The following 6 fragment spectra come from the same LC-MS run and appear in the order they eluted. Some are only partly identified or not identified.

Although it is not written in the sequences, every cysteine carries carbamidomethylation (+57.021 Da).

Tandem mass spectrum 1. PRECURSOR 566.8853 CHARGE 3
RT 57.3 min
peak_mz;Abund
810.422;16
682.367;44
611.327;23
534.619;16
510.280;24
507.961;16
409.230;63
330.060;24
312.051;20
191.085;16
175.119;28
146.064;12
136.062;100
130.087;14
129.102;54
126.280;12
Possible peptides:
  MS[Phospho]SGSDDEQATTPHR, long shot, 35%
  MSS[Phospho]GSDDEQATTPHR, long shot, 30%
  MSSGS[Phospho]DDEQATTPHR, long shot, 20%
Precursor neutral mass: 1697.634 Da
Interpreted peaks (first sequence): 175.119 [y1] | 409.230 [y3] | 510.280 [y4] | 611.327 [y5] | 682.367 [y6] | 810.422 [y7]

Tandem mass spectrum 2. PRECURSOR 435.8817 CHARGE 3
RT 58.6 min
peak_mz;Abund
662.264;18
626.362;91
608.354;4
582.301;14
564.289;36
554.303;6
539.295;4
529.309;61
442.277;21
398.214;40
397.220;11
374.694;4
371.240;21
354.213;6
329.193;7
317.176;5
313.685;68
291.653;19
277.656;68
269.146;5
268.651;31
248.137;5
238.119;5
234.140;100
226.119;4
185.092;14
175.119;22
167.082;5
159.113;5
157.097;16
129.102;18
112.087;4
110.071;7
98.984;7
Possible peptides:
  RTAS[Phospho]PSPSAPVR, near certain, 98%
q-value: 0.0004 | Precursor neutral mass: 1304.623 Da
Interpreted peaks: 175.119 [y1] | 371.240 [y3] | 442.277 [y4] | 529.309 [y5] | 626.362 [y6] | 313.685 [y6++] | 329.193 [b3] | 354.213 [y3-NH3] | 608.354 [y6-H2O] | 398.214 [b4-H3PO4] | 248.137 [b5-H3PO4++] | 582.301 [b6-H3PO4] | 662.264 [b6-H2O] | 291.653 [b6-H3PO4++] | 157.097 [internal PS-CO] | 167.082 [internal PS-H2O] | 185.092 [internal PS] | 112.087 [Imm-R-NH3]

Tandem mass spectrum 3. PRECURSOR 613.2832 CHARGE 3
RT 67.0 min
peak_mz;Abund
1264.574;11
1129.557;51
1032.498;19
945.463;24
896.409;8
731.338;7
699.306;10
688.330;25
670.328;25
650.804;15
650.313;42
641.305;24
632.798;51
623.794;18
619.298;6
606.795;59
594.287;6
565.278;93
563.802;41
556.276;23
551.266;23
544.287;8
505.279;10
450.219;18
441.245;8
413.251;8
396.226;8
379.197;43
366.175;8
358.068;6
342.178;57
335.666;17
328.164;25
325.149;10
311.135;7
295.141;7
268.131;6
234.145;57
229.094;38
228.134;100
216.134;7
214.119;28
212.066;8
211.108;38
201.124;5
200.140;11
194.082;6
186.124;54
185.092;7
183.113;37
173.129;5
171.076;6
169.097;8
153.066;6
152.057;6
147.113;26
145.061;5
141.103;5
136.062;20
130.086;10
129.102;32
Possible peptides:
  LNNVST[Phospho]PSGSLHTSESK, near certain, 98%
Precursor neutral mass: 1836.828 Da
Interpreted peaks: 147.113 [y1] | 234.145 [y2] | 450.219 [y4] | 551.266 [y5] | 688.330 [y6] | 945.463 [y9] | 1032.498 [y10] | 1129.557 [y11] | 565.278 [y11++] | 699.306 [y13++] | 228.134 [b2] | 342.178 [b3] | 441.245 [b4] | 129.102 [y1-H2O] | 130.086 [y1-NH3] | 216.134 [y2-H2O] | 335.666 [y6-H2O++] | 556.276 [y11-H2O++] | 606.795 [y12-H3PO4++] | 650.313 [y13-H3PO4++] | 211.108 [b2-NH3] | 325.149 [b3-NH3] | 200.140 [a2] | 413.251 [a4] | 145.061 [internal SG] | 173.129 [internal SL-CO] | 183.113 [internal SL-H2O] | 185.092 [internal PS] | 186.124 [internal NV-CO] | 201.124 [internal SL] | 214.119 [internal NV] | 229.094 [internal NN] | 328.164 [internal NNV]

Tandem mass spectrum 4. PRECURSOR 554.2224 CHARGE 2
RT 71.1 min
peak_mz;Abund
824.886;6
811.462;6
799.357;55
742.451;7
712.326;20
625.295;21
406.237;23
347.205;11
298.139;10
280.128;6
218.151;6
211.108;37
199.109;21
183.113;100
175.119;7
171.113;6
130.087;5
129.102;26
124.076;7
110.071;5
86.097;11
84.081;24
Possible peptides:
  [Acetyl]-S[Phospho]VSSYDTAR, near certain, 99%
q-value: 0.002 | Precursor neutral mass: 1106.430 Da
Interpreted peaks: 175.119 [y1] | 347.205 [y3] | 625.295 [y5] | 712.326 [y6] | 799.357 [y7] | 211.108 [b2-H3PO4] | 298.139 [b3-H3PO4]

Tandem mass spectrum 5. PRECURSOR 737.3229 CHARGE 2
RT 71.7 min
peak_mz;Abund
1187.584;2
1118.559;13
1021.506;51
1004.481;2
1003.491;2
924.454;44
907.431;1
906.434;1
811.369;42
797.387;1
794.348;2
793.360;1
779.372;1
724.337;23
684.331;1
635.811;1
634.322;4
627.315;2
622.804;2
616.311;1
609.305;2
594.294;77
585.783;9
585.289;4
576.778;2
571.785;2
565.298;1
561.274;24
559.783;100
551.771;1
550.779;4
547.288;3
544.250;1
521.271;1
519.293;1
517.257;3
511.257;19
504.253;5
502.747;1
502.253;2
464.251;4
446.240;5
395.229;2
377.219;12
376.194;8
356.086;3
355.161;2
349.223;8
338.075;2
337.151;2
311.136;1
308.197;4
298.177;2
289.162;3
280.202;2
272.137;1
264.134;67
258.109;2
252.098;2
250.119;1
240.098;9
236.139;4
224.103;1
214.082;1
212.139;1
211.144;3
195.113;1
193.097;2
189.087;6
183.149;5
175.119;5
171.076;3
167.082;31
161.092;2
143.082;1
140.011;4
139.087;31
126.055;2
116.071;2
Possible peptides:
  STS[Phospho]PPLSYGQSNR, near certain, 99%
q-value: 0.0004 | Precursor neutral mass: 1472.631 Da
Interpreted peaks: 175.119 [y1] | 289.162 [y2] | 376.194 [y3] | 504.253 [y4] | 561.274 [y5] | 724.337 [y6] | 811.369 [y7] | 924.454 [y8] | 1021.506 [y9] | 511.257 [y9++] | 1118.559 [y10] | 559.783 [y10++] | 189.087 [b2] | 356.086 [b3] | 272.137 [y2-NH3] | 544.250 [y5-NH3] | 793.360 [y7-H2O] | 794.348 [y7-NH3] | 907.431 [y8-NH3] | 1003.491 [y9-H2O] | 1004.481 [y9-NH3] | 502.253 [y9-H2O++] | 502.747 [y9-NH3++] | 550.779 [y10-H2O++] | 1187.584 [y11-H3PO4] | 594.294 [y11-H3PO4++] | 171.076 [b2-H2O] | 258.109 [b3-H3PO4] | 338.075 [b3-H2O] | 355.161 [b4-H3PO4] | 565.298 [b6-H3PO4] | 161.092 [a2] | 183.149 [internal PL-CO] | 195.113 [internal PP] | 211.144 [internal PL] | 298.177 [internal PLS] | 308.197 [internal PPL] | 395.229 [internal PPLS]

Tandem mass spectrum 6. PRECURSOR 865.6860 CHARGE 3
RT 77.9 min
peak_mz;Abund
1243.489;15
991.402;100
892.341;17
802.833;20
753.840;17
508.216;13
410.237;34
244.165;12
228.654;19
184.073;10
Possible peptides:
  KMEDSEDGVPTYCSNDMKPS[Phospho]PK, toss-up, 60%
Precursor neutral mass: 2594.036 Da
Interpreted peaks: 244.165 [y2] | 508.216 [y4] | 1243.489 [y10] | 802.833 [y13++] | 892.341 [b8] | 991.402 [b9] | 410.237 [y4-H3PO4] | 753.840 [y13-H3PO4++]

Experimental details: In terms of species, the sample is from Caenorhabditis elegans. The sample: material: whole animals, neuronal proteins labelled by TurboID; genotype: pkc-1(nj3) loss of function; pan-neuronal TurboID; time: young adult; extract: streptavidin-enriched proteins, phosphopeptides. The sample was digested using trypsin. The instrument was Q Exactive HF, and the fragmentation method was HCD.